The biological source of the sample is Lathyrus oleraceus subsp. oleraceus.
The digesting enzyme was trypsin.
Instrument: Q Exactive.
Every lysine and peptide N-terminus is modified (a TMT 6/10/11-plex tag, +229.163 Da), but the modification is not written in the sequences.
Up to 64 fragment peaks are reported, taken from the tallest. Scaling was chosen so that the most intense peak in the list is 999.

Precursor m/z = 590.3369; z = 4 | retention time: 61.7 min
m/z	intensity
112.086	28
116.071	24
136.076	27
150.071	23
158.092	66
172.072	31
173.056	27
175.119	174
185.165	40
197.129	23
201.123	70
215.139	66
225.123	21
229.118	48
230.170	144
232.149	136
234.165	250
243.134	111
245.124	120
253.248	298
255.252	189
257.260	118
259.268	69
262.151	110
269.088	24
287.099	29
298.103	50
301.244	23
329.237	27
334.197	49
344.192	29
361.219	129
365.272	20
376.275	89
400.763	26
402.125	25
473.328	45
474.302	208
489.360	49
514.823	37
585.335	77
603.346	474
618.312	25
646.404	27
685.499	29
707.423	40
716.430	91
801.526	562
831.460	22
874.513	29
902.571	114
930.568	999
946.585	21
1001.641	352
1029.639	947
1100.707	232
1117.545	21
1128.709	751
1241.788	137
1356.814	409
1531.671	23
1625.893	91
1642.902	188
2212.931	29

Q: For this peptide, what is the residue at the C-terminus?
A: Arginine, i.e. R.

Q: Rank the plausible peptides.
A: VKDEVVLDGNDIELVSR
Confidence: secure

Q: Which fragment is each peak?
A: 930.568 b4 | 1029.639 b5 | 1128.709 b6 | 801.526 b3 | 603.346 y5 | 1356.814 b8 | 1001.641 a5 | 1100.707 a6 | 474.302 y4 | 1642.902 b11 | 175.119 y1 | 230.170 whole tag | 1241.788 b7 | 361.219 y3 | 245.124 y2-NH3 | 902.571 a4 | 243.134 internal IE | 262.151 y2 | 716.430 y6 | 1625.893 b11-NH3 | 585.335 y5-H2O | 201.123 internal EV-CO | 158.092 y1-NH3 | 215.139 internal IE-CO | 229.118 internal EV | 707.423 b9^2+ | 172.072 internal GN | 287.099 internal DGN | 344.192 y3-NH3 | 112.086 immonium R-NH3 | 173.056 internal DG | 329.237 b1 | 402.125 internal DGND | 301.244 a1 | 831.460 y7 | 225.123 internal IE-H2O | 1117.545 y10

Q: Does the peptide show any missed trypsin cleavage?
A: 1 (after K2).

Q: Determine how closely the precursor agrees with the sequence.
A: From the calculated m/z, 590.3375, an error of -1.0 ppm follows.

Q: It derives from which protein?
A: Large ribosomal subunit protein uL6 (RPL9, P30707, Pisum sativum), residues 142 to 158 (other genes whose proteins hold it: 1).

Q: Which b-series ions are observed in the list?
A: b1, b3, b4, b5, b6, b7, b8, b9 and b11.